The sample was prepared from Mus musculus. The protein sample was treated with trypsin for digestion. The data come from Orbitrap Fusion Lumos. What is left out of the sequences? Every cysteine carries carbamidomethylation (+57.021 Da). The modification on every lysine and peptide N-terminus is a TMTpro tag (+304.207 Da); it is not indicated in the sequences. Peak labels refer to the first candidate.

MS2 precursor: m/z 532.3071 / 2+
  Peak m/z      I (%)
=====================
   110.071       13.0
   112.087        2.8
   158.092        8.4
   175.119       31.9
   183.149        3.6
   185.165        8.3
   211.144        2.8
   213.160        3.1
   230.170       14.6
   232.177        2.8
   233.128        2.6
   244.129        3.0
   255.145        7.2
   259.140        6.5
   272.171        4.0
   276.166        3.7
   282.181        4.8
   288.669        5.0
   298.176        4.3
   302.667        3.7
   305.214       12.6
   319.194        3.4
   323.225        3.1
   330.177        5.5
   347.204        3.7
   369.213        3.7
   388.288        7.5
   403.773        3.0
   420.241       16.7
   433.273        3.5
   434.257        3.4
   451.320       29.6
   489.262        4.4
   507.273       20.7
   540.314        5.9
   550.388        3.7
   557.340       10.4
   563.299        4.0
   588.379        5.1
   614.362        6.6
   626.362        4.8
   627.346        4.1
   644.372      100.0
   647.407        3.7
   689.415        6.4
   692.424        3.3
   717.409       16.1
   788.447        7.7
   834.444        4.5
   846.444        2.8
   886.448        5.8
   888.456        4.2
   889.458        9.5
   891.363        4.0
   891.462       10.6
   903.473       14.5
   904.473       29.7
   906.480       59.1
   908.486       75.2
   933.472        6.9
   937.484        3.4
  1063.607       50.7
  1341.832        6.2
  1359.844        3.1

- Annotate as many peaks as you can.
  175.119 -> y1 | 276.166 -> y2 | 347.204 -> y3 | 557.340 -> y5 | 644.372 -> y6 | 420.241 -> b1 | 507.273 -> b2 | 717.409 -> b4 | 788.447 -> b5 | 158.092 -> y1-NH3 | 259.140 -> y2-NH3 | 330.177 -> y3-NH3 | 540.314 -> y5-NH3 | 626.362 -> y6-H2O | 627.346 -> y6-NH3 | 489.262 -> b2-H2O | 689.415 -> a4 | 1063.607 -> precursor | 282.181 -> internal-PLA | 298.176 -> internal-SPL | 369.213 -> internal-SPLA | 112.087 -> imm. R-NH3 | 305.214 -> intact tag

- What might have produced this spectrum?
  DSPLATR 99%

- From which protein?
  Ubiquitin conjugation factor E4 B (Ube4b, Q9ES00), residues 673 to 679; it is shared, with other genes numbering 1.